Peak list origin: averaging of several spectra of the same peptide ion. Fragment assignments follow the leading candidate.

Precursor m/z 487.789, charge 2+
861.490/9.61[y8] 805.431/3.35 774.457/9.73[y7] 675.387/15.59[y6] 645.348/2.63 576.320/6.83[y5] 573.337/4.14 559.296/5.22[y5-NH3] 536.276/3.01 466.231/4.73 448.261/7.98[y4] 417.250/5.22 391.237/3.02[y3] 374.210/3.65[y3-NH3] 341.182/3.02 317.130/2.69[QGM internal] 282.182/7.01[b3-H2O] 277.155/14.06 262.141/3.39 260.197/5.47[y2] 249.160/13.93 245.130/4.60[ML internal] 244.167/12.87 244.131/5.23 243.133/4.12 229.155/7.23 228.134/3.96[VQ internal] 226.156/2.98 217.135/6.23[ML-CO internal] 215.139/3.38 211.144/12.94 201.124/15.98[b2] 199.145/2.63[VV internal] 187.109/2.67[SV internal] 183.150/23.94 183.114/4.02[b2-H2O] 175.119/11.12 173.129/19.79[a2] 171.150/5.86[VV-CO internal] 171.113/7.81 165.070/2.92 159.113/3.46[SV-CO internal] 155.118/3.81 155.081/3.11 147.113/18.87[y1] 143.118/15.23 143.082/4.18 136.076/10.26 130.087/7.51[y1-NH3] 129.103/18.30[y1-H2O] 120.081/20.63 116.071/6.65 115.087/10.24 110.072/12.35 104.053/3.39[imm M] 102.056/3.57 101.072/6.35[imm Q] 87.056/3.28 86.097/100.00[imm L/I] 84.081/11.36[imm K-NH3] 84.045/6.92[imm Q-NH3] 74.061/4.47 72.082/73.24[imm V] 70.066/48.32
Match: LSVVQGMLK (0.99)
Calculated mass: 973.5630 Da | Explained intensity: 57% | Stretches of unproven order: none

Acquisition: The sample comes from Escherichia coli. Dissociation method: HCD.